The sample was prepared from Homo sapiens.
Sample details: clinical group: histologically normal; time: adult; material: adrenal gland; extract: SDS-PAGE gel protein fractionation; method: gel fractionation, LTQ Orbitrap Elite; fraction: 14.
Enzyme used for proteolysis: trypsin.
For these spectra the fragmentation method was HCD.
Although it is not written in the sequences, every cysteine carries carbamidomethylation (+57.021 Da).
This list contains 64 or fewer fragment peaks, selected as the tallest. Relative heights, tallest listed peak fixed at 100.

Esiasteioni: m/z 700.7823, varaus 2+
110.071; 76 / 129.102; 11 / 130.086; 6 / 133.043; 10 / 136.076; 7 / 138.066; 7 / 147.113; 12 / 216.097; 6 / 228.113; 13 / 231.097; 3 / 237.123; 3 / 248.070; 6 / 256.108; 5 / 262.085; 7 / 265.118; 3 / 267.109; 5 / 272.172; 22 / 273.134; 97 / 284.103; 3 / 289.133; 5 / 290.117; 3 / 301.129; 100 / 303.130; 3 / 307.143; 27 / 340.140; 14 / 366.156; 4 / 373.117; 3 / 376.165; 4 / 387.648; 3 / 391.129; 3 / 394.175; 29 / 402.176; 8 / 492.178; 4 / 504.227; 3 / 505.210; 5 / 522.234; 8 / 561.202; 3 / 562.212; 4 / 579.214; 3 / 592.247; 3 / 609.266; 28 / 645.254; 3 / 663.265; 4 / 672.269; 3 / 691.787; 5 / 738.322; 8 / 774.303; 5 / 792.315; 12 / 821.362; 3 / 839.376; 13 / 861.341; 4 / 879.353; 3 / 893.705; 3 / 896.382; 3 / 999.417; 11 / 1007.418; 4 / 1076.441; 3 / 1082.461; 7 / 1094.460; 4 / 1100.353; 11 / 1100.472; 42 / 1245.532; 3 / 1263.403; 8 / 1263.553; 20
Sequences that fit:
1. HYTCTESQSCK (very strong)
Formula: C55H85N17O22S2; Calculated mass: 1399.5497 Da; Explained intensity: 65%; Protein: Steroidogenic factor 1 (NR5A1, Q13285); Location: 46-56; Species: Homo sapiens; Residues whose order the peaks leave open: H1-Y2, T5-E6
Peak assignments:
110.071; 76 [imm. H] / 129.102; 11 [y1-H2O] / 130.086; 6 [y1-NH3] / 133.043; 10 [imm. C(cam)] / 136.076; 7 [imm. Y] / 138.066; 7 [unassigned] / 147.113; 12 [y1] / 216.097; 6 [internal-SQ] / 228.113; 13 [unassigned] / 231.097; 3 [internal-TE] / 237.123; 3 [internal-YT-CO] / 248.070; 6 [internal-SC] / 256.108; 5 [unassigned] / 262.085; 7 [internal-TC] / 265.118; 3 [internal-YT] / 267.109; 5 [unassigned] / 272.172; 22 [unassigned] / 273.134; 97 [a2] / 284.103; 3 [unassigned] / 289.133; 5 [y2-H2O] / 290.117; 3 [y2-NH3] / 301.129; 100 [b2] / 303.130; 3 [internal-SQS] / 307.143; 27 [y2] / 340.140; 14 [unassigned] / 366.156; 4 [unassigned] / 373.117; 3 [internal-CTE-H2O] / 376.165; 4 [y3-H2O] / 387.648; 3 [b6-H2O++] / 391.129; 3 [internal-CTE] / 394.175; 29 [y3] / 402.176; 8 [b3] / 492.178; 4 [internal-TCTE] / 504.227; 3 [y4-H2O] / 505.210; 5 [y4-NH3] / 522.234; 8 [y4] / 561.202; 3 [unassigned] / 562.212; 4 [b4] / 579.214; 3 [unassigned] / 592.247; 3 [unassigned] / 609.266; 28 [y5] / 645.254; 3 [unassigned] / 663.265; 4 [unassigned] / 672.269; 3 [unassigned] / 691.787; 5 [unassigned] / 738.322; 8 [unassigned] / 774.303; 5 [unassigned] / 792.315; 12 [unassigned] / 821.362; 3 [unassigned] / 839.376; 13 [unassigned] / 861.341; 4 [unassigned] / 879.353; 3 [unassigned] / 893.705; 3 [unassigned] / 896.382; 3 [unassigned] / 999.417; 11 [unassigned] / 1007.418; 4 [unassigned] / 1076.441; 3 [unassigned] / 1082.461; 7 [unassigned] / 1094.460; 4 [unassigned] / 1100.353; 11 [unassigned] / 1100.472; 42 [unassigned] / 1245.532; 3 [unassigned] / 1263.403; 8 [unassigned] / 1263.553; 20 [unassigned]